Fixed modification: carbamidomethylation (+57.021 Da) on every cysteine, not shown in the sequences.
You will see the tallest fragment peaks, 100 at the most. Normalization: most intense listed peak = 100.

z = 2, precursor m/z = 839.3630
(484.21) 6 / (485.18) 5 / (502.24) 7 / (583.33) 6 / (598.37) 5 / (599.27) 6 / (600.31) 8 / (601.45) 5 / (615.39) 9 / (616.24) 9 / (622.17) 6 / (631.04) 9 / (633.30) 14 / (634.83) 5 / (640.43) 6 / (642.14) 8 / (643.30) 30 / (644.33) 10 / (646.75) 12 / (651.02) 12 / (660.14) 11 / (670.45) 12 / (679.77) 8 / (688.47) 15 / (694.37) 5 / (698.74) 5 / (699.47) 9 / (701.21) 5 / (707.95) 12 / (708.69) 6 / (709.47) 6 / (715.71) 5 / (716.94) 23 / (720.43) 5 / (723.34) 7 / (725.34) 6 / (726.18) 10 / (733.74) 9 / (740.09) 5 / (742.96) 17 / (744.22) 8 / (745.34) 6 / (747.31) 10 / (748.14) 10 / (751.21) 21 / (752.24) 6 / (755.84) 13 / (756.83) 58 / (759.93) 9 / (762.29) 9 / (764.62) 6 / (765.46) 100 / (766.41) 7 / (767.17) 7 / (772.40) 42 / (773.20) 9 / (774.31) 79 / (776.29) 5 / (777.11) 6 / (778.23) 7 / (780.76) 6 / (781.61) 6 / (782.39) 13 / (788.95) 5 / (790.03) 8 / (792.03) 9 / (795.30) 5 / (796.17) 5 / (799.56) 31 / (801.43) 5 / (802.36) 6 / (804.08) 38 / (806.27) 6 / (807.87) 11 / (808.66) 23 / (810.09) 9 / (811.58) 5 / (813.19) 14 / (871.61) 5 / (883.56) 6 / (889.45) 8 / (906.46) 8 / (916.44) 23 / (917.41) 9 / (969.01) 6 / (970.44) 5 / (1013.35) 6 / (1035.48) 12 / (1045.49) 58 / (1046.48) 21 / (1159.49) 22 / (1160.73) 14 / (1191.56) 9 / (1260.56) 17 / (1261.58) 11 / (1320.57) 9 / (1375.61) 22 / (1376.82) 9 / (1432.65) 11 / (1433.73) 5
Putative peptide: DIEEREGSENTDGNL
Confidence in the match: 99%
Mods: none | Elemental formula: C65H104N20O32 | Calculated mass: 1676.7126 Da | Precursor error: -0.7 ppm | Intensity explained: 37% | Bond coverage: 12 of 14 | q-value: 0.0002 | Protein: CUB1 family protein C30C2.08 (SPAC30C2.08, Q9P6K3)
Peak identities: 502.24 (y5-NH3); 615.39 (a5); 633.30 (y6); 643.30 (b5); 644.33 (b5 isotope); 688.47 (b12++); 725.34 (y13++); 762.29 (y7); 772.40 (b6); 773.20 (b6 isotope); 774.31 (b14++); 801.43 (a7); 889.45 (y9-NH3); 906.46 (y9); 916.44 (b8); 917.41 (b8 isotope); 1035.48 (y10); 1045.49 (b9); 1046.48 (b9 isotope); 1159.49 (b10); 1191.56 (y11); 1260.56 (b11); 1261.58 (b11 isotope); 1320.57 (y12); 1375.61 (b12); 1432.65 (b13); 1433.73 (b13 isotope)

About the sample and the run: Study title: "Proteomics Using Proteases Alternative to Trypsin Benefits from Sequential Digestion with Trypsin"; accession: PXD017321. Species sampled: Schizosaccharomyces pombe OY26. Conditions of this sample: strain: oy26; material: whole cell lysate; extract: in-gel digest with AspN. Proteolysis was carried out with Asp-N. The measurements used LTQ Orbitrap Elite as the mass spectrometer and CID for fragmentation. Low-resolution MS/MS; allow 0.5 m/z on fragment masses.